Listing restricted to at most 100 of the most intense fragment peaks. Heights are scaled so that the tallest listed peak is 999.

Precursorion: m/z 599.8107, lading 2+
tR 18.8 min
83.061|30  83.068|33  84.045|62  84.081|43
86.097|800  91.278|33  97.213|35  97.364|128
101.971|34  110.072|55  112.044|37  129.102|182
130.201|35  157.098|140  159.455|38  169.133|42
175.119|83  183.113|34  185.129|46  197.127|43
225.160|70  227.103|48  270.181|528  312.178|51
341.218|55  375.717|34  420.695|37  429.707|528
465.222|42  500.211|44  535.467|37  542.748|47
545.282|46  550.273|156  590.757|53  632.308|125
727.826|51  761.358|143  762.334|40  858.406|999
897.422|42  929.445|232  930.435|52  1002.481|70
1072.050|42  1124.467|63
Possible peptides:
#1 GVIAPESANNAR	very strong
PTMs: none
Precursor error: -2.8 ppm
Cleavages seen: 7 of 11
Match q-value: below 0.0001
Protein match: Tripartite tricarboxylate transporter permease (Pden_3268, A1B752)
Protein positions: 304-315
Species: Paracoccus denitrificans
Residues whose order the peaks leave open: G1-V2, A8-A11
Ion assignments: y1 175.12 | y5 545.28 | y6 632.31 | y7 761.36 | y8 858.41 | y8++ 429.71 | y9 929.45 | y9++ 465.22 | b2 157.10 | b3 270.18 | b4 341.22 | y8-H2O++ 420.70 | a2 129.10 | internal IA 185.13 | internal PE 227.10 | E-H2O immonium 84.05 | L/I immonium 86.10

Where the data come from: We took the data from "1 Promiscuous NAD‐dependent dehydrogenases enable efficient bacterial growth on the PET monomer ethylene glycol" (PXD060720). The specimen is from Paracoccus denitrificans SD1. Sample conditions: material: cells. Proteolytic enzyme: trypsin. Instrument: Orbitrap Exploris 480, HCD.